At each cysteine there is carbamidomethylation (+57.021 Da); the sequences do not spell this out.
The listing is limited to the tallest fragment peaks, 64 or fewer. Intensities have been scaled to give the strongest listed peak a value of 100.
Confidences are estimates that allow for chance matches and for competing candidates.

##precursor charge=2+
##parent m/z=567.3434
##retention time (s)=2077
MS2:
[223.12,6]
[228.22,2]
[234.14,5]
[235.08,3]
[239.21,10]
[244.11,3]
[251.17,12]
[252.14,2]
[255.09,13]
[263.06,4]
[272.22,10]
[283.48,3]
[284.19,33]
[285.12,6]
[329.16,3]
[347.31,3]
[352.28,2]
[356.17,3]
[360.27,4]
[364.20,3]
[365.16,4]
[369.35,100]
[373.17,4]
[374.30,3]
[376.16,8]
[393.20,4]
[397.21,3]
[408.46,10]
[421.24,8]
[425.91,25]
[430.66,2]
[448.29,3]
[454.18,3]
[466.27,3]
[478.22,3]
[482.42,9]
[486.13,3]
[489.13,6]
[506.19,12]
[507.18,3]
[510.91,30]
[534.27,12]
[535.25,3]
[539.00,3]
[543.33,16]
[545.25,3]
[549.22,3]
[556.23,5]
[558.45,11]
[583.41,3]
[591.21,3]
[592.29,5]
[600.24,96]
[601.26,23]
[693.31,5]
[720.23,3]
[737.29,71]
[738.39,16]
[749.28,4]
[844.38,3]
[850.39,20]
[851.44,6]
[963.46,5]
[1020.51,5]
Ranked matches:
1. IGLLHGGLTPR, probability 99%
Modifications: none; Elemental formula: C51H88N16O13; Calculated monoisotopic mass: 1132.6717 Da; Matched intensity: 77%; Bonds covered: 8 of 10; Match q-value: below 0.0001; Protein: DEAD-box ATP-dependent RNA helicase CshB (cshB, P54475); Stretches of unproven order: T9-R11
Explained peaks: y3 +TPR at 373.17, y4 +L at 486.13, y5 +G at 543.33, y6 +G at 600.24, y7 +H at 737.29, y7^2 at 369.35, y8 +L at 850.39, y8^2 at 425.91, y9 +L at 963.46, y9^2 at 482.42, y10 +G at 1020.51, y10^2 at 510.91, b3 +IGL at 284.19, b4 +L at 397.21, b5 +H at 534.27, b6 +G at 591.21, y2-17 at 255.09, y3-17 at 356.17, y7-17 at 720.23, b9-18 at 844.38, a5 at 506.19, y2 or y5^2 at 272.22, parent-18^2 at 558.45, b5 isotope at 535.25, y6 isotope at 601.26, y7 isotope at 738.39, y8 isotope at 851.44

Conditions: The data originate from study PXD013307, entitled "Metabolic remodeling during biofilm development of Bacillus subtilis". Organism: Bacillus subtilis subsp. subtilis NCIB 3610 = ATCC 6051 = DSM 10. The peptides come from proteins digested with trypsin. Fragmentation type: HCD. Expect fragment mass errors of up to 0.5 m/z.